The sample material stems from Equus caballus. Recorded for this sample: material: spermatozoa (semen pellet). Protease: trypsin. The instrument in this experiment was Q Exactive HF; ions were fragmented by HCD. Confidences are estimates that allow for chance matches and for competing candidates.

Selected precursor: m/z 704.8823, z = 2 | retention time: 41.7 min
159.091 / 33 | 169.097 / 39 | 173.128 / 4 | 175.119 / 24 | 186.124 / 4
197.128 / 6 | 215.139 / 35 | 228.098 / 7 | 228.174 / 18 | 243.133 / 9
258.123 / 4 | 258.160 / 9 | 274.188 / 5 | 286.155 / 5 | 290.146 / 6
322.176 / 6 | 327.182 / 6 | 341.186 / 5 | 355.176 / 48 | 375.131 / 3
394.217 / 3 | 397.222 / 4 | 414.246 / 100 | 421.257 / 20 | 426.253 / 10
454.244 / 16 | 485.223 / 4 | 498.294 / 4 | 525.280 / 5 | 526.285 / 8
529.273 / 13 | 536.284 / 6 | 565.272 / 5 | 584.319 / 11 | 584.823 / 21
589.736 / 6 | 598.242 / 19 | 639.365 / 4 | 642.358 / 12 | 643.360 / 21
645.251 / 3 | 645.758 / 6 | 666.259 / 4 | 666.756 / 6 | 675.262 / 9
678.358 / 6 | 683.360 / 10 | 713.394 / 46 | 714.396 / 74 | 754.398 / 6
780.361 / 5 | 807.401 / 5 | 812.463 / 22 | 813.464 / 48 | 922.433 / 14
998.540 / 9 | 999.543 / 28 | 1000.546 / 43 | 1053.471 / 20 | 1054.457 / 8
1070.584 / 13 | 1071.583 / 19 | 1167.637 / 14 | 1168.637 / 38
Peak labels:
y4: 414.246
PAW internal: 355.176
y7: 713.394
a2: 215.139
imm. W: 159.091
y1: 175.119
y8: 812.463
PAWV internal: 454.244
y5: 529.273
y6: 642.358
b2: 243.133
y9: 998.540
y10-H2O²⁺: 526.285
b3-H2O: 322.176
b6-H2O: 678.358
PAWVA internal: 525.280
y4-NH3: 397.222
Interpretation: EIPAWVALDPAAR
Assignment confidence: 99%
Modified residues: none | Molecular formula: C65H101N17O18 | Theoretical neutral mass: 1407.7510 Da | Mass error: -0.7 ppm | From protein: Zinc-alpha-2-glycoprotein (AZGP1, A0A3Q2I8Y6) | Residues: 175-187 | Protein's organism: Equus caballus | Precursor neutral mass: 1407.750 Da | Order taken from the database: E1-I2, P3-A4, P10-A12